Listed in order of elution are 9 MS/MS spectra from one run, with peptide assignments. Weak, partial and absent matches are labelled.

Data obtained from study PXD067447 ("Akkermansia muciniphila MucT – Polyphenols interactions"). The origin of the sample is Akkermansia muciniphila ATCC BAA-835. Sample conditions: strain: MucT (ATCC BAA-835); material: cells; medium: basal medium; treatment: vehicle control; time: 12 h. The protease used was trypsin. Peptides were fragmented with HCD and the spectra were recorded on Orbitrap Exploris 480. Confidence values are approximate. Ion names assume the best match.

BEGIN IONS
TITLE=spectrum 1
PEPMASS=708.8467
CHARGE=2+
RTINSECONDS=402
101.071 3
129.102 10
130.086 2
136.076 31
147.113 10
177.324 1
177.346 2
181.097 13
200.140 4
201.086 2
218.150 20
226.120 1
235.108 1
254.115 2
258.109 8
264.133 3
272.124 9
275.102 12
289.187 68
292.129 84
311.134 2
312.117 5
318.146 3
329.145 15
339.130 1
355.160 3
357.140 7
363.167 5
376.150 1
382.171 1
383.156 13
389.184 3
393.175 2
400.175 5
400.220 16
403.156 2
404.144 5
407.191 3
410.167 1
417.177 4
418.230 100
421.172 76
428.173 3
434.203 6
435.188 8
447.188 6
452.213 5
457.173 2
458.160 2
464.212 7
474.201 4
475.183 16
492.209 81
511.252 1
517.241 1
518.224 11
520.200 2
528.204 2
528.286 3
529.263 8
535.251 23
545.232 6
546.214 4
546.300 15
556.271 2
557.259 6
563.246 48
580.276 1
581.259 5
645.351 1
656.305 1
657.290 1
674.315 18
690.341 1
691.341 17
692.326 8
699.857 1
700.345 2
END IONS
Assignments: none made
Match: no reliable match

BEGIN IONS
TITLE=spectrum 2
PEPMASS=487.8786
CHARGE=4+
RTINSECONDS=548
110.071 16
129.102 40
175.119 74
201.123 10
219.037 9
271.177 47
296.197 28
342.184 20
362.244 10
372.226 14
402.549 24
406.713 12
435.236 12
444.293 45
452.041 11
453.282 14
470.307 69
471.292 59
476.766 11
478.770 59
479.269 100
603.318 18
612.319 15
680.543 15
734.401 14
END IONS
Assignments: none made
Match: none found

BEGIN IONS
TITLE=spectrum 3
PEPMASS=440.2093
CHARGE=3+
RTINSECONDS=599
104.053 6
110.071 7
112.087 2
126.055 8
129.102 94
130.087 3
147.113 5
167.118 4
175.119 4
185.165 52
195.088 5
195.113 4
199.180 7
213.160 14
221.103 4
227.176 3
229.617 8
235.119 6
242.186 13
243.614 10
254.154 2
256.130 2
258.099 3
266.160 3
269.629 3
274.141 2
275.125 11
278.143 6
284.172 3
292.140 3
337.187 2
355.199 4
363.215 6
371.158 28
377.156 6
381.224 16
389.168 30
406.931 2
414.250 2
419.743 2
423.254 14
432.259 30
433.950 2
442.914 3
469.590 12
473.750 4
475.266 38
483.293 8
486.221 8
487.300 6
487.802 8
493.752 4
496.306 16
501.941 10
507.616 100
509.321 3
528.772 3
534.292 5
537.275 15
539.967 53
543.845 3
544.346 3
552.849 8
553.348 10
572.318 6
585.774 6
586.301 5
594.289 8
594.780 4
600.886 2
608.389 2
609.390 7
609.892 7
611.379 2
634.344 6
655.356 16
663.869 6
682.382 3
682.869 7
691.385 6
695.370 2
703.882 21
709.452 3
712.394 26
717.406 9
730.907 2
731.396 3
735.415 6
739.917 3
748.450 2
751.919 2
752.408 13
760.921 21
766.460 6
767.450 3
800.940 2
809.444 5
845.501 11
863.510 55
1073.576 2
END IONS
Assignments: none made
Match: unassigned

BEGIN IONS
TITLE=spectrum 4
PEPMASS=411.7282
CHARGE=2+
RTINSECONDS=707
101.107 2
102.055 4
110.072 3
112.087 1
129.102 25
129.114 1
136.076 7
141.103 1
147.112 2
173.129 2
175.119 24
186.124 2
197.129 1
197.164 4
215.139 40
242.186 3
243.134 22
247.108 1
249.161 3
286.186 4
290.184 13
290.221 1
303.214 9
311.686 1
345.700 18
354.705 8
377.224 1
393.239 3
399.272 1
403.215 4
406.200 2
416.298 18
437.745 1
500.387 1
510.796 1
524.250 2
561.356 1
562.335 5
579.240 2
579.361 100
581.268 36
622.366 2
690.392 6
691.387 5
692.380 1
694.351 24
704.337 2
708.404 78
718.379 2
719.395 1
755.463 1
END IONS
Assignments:
| m/z | ion |
|---|---|
| 175.12 | y1 +R |
| 524.25 | y4 +FSD |
| 581.27 | y5 +G |
| 694.35 | y6 +L |
| 242.19 | b2 +KL |
| 101.11 | a1 |
| 403.22 | precursor-17^2 |
| 112.09 | Imm-R-17 |
| 129.11 | Imm-R |
Match: KLGFSDR
Probability: 60%

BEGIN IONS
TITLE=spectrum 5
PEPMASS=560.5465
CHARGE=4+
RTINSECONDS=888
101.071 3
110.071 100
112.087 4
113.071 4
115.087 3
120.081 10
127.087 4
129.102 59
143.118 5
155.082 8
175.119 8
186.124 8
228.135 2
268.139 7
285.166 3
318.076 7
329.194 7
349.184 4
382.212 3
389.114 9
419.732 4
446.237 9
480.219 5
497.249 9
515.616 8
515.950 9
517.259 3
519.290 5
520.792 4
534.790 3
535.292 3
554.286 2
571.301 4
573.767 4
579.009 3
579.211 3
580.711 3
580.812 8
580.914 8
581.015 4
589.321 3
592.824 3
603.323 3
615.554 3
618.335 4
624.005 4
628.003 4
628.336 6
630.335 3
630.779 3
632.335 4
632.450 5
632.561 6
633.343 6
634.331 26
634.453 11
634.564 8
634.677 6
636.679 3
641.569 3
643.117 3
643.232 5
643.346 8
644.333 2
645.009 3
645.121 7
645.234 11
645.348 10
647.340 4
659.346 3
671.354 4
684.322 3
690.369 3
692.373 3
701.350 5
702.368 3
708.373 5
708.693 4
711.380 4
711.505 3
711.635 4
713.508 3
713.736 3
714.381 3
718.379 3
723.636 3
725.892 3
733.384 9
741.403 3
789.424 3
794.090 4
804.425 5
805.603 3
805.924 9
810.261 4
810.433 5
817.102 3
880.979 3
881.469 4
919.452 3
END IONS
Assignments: none made
Match: unidentified

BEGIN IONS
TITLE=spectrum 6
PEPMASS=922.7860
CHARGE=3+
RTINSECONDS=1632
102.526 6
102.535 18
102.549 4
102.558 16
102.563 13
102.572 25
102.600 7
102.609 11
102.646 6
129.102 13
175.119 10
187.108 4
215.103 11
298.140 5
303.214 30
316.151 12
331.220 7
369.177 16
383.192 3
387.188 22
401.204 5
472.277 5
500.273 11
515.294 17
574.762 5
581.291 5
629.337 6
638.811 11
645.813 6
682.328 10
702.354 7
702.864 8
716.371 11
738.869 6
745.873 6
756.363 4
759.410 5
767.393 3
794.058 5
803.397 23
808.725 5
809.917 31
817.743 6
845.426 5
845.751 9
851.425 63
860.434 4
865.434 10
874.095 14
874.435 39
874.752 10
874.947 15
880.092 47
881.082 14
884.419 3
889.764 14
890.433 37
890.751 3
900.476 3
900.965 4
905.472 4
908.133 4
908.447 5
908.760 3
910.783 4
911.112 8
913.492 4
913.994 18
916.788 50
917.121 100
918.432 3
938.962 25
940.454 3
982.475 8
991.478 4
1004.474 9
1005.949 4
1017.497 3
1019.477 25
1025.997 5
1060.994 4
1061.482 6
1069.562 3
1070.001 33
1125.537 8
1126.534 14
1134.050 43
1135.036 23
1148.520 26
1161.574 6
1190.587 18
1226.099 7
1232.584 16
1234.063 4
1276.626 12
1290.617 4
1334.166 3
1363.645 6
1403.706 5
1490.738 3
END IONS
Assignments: none made
Match: unidentified

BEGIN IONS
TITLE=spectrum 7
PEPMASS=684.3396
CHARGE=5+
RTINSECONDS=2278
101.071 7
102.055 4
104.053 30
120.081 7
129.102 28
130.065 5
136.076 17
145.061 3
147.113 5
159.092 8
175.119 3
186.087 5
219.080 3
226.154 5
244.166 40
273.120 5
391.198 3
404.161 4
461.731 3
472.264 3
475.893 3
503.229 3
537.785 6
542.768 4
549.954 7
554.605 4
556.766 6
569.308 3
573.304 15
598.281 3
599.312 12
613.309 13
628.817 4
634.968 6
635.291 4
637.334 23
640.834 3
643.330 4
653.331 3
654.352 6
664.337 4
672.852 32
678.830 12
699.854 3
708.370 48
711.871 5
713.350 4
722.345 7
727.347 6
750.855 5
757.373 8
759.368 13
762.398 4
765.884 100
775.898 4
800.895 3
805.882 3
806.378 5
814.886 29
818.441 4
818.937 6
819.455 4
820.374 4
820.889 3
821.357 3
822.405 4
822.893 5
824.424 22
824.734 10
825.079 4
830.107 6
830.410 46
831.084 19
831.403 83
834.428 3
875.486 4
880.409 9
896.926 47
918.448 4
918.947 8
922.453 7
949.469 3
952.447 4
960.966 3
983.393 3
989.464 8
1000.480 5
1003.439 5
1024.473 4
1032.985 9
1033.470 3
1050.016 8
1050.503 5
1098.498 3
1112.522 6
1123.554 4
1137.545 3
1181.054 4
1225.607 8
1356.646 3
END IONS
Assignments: none made
Match: unidentified

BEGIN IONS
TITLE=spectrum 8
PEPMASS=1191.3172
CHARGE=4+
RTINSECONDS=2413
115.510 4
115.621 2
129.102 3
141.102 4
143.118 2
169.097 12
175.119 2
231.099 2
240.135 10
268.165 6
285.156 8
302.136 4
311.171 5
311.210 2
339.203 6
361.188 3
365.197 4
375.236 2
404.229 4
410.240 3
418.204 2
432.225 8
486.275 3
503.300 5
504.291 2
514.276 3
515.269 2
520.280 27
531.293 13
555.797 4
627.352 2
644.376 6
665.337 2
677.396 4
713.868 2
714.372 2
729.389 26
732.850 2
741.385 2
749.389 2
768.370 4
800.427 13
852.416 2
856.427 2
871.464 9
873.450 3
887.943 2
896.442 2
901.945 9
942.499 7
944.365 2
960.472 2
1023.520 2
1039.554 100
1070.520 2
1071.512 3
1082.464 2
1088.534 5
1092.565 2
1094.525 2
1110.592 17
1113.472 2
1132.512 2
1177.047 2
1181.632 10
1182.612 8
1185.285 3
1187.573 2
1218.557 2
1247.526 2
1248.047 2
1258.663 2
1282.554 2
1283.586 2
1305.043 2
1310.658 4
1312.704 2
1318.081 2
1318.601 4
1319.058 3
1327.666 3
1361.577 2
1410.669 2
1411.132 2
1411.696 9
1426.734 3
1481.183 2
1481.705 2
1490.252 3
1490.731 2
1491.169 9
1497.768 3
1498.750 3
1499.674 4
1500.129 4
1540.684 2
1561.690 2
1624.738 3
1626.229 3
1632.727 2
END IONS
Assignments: none made
Match: not identified

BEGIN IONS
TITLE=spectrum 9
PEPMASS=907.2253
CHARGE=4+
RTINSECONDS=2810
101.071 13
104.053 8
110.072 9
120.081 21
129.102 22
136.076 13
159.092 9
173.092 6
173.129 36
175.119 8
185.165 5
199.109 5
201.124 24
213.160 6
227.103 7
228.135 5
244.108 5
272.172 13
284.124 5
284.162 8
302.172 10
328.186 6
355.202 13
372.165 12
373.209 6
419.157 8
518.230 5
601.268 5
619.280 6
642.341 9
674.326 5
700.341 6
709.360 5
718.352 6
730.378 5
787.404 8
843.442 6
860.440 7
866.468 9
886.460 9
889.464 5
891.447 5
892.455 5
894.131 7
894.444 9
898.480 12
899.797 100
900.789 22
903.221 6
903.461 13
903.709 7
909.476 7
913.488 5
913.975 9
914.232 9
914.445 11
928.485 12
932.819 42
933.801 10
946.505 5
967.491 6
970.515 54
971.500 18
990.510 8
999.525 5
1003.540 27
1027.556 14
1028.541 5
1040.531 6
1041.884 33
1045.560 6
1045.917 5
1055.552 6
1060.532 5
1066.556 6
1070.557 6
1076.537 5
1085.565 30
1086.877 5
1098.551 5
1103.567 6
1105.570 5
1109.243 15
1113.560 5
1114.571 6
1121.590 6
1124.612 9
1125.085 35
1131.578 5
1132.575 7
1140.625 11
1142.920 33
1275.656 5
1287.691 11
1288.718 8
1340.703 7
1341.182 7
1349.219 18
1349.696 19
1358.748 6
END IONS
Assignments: none made
Match: unknown